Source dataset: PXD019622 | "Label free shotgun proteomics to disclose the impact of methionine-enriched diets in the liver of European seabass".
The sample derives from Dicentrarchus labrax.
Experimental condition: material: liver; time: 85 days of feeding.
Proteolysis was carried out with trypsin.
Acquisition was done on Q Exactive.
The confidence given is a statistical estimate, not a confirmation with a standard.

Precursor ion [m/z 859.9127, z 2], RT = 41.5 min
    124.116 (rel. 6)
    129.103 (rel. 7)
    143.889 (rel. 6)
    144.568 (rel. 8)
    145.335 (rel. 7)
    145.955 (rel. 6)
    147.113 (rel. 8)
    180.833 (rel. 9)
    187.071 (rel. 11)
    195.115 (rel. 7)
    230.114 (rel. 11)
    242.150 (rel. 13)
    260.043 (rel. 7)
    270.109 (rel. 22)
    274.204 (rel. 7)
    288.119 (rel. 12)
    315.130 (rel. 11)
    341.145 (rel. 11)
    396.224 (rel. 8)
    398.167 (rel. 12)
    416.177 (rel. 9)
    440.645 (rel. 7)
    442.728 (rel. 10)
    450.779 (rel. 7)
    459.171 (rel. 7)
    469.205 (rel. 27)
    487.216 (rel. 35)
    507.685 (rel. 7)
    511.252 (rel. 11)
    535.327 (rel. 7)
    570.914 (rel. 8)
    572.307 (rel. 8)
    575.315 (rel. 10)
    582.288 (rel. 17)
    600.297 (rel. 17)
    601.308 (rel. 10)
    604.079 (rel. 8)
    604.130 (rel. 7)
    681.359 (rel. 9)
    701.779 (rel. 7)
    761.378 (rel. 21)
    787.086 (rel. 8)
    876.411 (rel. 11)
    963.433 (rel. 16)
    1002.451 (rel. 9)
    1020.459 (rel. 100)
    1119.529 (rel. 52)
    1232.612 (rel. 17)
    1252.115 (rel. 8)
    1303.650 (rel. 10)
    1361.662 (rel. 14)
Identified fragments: 147.11 -> y1 | 575.32 -> y5 | 761.38 -> y7 | 876.41 -> y8 | 963.43 -> y9 | 1020.46 -> y10 | 1119.53 -> y11 | 1232.61 -> y12 | 1303.65 -> y13 | 187.07 -> b2 | 288.12 -> b3 | 416.18 -> b5 | 487.22 -> b6 | 600.30 -> b7 | 129.10 -> y1-H2O | 1002.45 -> y10-H2O | 270.11 -> b3-H2O | 341.15 -> b4-H2O | 398.17 -> b5-H2O | 469.21 -> b6-H2O | 582.29 -> b7-H2O | 681.36 -> b8-H2O | 572.31 -> a7 | 230.11 -> int QT | 242.15 -> int GAL | 315.13 -> int GEQ
Candidate: DATAGALVGSDGEQQTAK
ID confidence: secure, 99%
Alternative assignments: none
Explained intensity: 71%
Source protein: Vitamin K-dependent gamma-carboxylase (ggcx, A0A8C4GZB5)
Protein positions: 5-22
Organism: Dicentrarchus labrax